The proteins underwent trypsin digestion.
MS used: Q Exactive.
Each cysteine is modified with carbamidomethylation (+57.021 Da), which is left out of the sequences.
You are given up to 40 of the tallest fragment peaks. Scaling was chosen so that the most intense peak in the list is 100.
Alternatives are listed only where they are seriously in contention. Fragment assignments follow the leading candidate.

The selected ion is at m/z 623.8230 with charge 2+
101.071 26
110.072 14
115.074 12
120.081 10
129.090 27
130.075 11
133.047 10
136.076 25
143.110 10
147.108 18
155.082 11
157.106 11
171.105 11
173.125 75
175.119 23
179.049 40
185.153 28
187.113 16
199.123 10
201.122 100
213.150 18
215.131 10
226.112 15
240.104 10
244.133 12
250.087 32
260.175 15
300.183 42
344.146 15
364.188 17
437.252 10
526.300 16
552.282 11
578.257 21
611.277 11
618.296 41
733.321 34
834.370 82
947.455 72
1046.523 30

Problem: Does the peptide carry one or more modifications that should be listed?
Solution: Negative.

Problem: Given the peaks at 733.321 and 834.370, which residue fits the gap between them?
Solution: The interval measures 101.049 and matches threonine (T), residue mass 101.048.

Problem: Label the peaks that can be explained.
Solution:
mz,ion
175.12,y1 +R
618.30,y5
733.32,y6 +D
834.37,y7 +T
947.46,y8 +L
1046.52,y9 +V
201.12,b2 +SL
101.07,Imm-Q

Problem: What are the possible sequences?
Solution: SLVLTDSQNNR
How sure: high
Competing matches: n/a

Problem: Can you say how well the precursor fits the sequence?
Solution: Theory gives m/z 623.8229; the error is then +0.1 ppm.